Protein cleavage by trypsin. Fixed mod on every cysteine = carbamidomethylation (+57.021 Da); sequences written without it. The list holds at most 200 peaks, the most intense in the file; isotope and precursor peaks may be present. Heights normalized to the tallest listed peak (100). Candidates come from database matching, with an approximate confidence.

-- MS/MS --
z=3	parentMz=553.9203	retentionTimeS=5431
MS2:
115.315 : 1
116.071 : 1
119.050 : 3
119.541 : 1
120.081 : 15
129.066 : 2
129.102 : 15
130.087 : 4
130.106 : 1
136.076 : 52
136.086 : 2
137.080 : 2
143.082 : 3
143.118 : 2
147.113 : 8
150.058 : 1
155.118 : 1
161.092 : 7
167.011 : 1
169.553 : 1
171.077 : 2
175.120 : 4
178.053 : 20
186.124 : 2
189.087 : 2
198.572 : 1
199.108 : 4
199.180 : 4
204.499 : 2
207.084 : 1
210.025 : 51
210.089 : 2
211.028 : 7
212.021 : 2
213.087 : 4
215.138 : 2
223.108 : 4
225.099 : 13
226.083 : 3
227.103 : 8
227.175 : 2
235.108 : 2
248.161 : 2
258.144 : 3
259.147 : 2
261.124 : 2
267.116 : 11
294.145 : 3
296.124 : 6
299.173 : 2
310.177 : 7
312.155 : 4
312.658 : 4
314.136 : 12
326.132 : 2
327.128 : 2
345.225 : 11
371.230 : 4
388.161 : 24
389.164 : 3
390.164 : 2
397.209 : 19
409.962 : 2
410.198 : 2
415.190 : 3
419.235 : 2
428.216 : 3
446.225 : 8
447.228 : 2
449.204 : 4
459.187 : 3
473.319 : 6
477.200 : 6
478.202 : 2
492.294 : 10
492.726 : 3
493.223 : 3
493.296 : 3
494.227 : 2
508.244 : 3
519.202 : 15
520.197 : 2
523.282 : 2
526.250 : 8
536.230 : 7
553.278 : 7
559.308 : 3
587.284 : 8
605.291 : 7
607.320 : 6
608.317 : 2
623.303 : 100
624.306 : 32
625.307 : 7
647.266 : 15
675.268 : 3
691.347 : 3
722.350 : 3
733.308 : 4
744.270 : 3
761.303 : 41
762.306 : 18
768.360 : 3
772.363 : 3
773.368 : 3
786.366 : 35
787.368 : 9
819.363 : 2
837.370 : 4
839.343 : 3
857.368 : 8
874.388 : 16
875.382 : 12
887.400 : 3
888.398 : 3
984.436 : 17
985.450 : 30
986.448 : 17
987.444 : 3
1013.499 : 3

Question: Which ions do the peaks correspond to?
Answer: [(129.102, "y1-18"), (130.087, "y1-17"), (130.106, "y1-18+i"), (136.076, "imm. Y"), (137.080, "imm. Y+i"), (147.113, "y1"), (199.108, "y3^2"), (225.099, "b2"), (227.103, "internal PE"), (261.124, "internal YP"), (296.124, "internal PES-18"), (310.177, "y2"), (312.155, "y5^2"), (312.658, "y5^2+i"), (314.136, "internal PES"), (388.161, "b3"), (389.164, "b3+i"), (390.164, "internal YPE"), (397.209, "y3"), (477.200, "internal YPES"), (478.202, "internal YPES+i"), (508.244, "y4-18"), (519.202, "b4"), (526.250, "y4"), (605.291, "y5-18"), (623.303, "y5"), (624.306, "y5+i"), (625.307, "y5+2i"), (647.266, "b5"), (733.308, "a6"), (744.270, "b6-17"), (761.303, "b6"), (762.306, "b6+i"), (768.360, "y6-18"), (786.366, "y6"), (787.368, "y6+i"), (857.368, "b7-17"), (874.388, "b7"), (1013.499, "y8")]

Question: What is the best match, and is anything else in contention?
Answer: SHYMQNLYPESYK
Probability: 0.99
Looks chimeric with: KGNMEDM[Oxidation]DDDFGLR [z=3] - y1 175.120, b2 186.124, y3 345.225, y4 492.294, y5 607.320, y6 722.350, y7 837.370